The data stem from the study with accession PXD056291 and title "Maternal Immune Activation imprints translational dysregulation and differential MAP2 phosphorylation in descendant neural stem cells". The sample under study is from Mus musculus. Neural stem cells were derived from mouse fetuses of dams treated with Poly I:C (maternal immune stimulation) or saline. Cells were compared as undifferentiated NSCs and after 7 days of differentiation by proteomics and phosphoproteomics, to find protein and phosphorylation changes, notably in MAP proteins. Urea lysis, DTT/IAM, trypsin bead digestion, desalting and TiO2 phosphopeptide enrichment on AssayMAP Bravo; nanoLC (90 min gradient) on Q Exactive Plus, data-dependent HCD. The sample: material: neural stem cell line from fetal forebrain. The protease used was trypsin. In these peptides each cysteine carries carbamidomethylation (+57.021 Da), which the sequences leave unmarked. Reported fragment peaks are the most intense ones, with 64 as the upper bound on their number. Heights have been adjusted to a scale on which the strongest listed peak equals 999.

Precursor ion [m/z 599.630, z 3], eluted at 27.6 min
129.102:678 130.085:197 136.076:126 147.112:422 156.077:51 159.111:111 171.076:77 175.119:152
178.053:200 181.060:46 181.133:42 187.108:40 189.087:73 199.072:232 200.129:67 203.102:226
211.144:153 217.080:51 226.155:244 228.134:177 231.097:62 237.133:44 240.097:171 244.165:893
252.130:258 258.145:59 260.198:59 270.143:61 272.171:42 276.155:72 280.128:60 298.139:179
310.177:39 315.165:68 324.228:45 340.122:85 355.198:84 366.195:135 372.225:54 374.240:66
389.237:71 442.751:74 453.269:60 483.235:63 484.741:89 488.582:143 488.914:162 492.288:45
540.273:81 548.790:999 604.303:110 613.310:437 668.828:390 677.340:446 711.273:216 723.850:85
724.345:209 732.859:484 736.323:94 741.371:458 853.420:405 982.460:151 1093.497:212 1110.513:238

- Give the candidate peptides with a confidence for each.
  ESVQQEPDREQVQPK [99%]

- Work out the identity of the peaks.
  548.790 [y9^2+], 244.165 [y2], 129.102 [y1-H2O], 732.859 [y12-NH3^2+], 741.371 [y12^2+], 677.340 [y11^2+], 613.310 [y10^2+], 147.112 [y1], 668.828 [y11-NH3^2+], 226.155 [y2-H2O], 199.072 [b2-H2O], 130.085 [y1-NH3], 298.139 [b3-H2O], 228.134 [VQ internal], 159.111 [SV-CO internal], 604.303 [y10-H2O^2+], 355.198 [y3-NH3], 540.273 [y9-NH3^2+], 442.751 [y7^2+], 189.087 [a2], 315.165 [SVQ internal], 372.225 [y3], 217.080 [b2], 187.108 [SV internal]

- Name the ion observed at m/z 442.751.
  m/z 442.751, ion y7^2+, the last 7 residues (REQVQPK), charge 2+.

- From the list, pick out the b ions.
  b2.

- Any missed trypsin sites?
  Missed sites: 1, after R9.

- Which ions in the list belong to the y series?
  y1, y2, y3, y7, y9, y10, y11 and y12.